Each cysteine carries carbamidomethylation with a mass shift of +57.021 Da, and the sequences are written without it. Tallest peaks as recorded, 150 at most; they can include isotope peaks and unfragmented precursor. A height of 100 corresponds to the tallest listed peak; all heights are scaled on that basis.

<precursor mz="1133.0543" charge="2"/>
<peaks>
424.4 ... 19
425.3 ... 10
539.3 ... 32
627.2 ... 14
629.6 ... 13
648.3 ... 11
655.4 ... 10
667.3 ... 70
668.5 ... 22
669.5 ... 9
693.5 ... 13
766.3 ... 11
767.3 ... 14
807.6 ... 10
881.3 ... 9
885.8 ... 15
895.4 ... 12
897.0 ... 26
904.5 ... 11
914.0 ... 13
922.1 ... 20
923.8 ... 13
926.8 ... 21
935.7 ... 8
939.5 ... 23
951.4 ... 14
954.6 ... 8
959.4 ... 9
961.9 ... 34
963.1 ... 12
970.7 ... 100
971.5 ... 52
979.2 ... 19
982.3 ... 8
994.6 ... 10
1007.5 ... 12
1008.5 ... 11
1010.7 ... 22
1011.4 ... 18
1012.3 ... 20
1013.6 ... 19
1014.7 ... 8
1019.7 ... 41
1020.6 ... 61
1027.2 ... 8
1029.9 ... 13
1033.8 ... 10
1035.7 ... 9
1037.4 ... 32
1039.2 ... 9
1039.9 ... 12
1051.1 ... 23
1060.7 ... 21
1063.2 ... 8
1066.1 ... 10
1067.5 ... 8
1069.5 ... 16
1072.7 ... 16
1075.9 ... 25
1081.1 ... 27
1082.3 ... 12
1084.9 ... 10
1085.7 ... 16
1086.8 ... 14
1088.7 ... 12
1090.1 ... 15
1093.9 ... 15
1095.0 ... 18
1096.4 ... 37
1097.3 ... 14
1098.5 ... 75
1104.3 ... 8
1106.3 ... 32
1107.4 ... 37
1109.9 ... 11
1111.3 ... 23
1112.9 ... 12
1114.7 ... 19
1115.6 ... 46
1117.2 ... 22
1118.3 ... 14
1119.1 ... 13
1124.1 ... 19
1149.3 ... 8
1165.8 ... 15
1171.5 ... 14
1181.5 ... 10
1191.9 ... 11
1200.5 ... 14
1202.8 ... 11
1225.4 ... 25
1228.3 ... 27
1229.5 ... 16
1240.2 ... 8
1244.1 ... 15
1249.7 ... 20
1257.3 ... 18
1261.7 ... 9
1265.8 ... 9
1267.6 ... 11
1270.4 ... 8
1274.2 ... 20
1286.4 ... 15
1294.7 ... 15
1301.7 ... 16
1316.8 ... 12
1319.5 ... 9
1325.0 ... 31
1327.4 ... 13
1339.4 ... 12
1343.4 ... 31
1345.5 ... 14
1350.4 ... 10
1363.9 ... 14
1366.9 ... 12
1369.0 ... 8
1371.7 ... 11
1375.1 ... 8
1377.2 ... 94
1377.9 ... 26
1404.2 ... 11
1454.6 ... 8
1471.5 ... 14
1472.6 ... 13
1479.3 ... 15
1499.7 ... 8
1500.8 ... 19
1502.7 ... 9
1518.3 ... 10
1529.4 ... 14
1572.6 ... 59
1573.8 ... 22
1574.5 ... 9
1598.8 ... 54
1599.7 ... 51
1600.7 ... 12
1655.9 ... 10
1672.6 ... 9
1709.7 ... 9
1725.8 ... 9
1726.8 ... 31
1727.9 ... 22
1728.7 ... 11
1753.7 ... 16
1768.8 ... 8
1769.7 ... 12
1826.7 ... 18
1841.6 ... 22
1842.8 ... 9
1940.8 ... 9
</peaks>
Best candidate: IIVGGGPVTQDFADEVGAN[Deamidated]GYGK
Confidence in the match: probable
Modified residues: deamidation on N19
Cleavages seen: 11 of 22
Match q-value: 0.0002
Precursor neutral mass: 2264.094 Da
Residues whose order the peaks leave open: I1-V3, P7-V8, F12-D14, N19-K23
What each peak is: 539.3 (y5), 667.3 (y7), 668.5 (y7 M+1), 693.5 (b8), 766.3 (y8), 895.4 (y9), 904.5 (b10-18), 970.7 (y20(2+)), 1037.4 (b11), 1063.2 (y11-18), 1124.1 (precursor-18(2+)), 1228.3 (y12), 1229.5 (y12 M+1), 1343.4 (y13), 1471.5 (y14), 1472.6 (y14 M+1), 1499.7 (b15), 1572.6 (y15), 1573.8 (y15 M+1), 1598.8 (b16), 1599.7 (b16 M+1), 1655.9 (b17), 1709.7 (b18-17), 1726.8 (b18), 1727.9 (b18 M+1), 1768.8 (y17)

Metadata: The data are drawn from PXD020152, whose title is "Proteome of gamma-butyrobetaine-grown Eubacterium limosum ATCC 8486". Species: Eubacterium limosum. Sample details: strain: ATCC 8486; genome: CP019962.1; material: cells; treatment: gamma-butyrobetaine as growth substrate; dose: 50 mM; medium: defined anaerobic low salt medium. The protein sample was treated with trypsin for digestion. Tandem mass spectra were obtained on Orbitrap Fusion. MS2 resolution: low (0.5 m/z tolerance).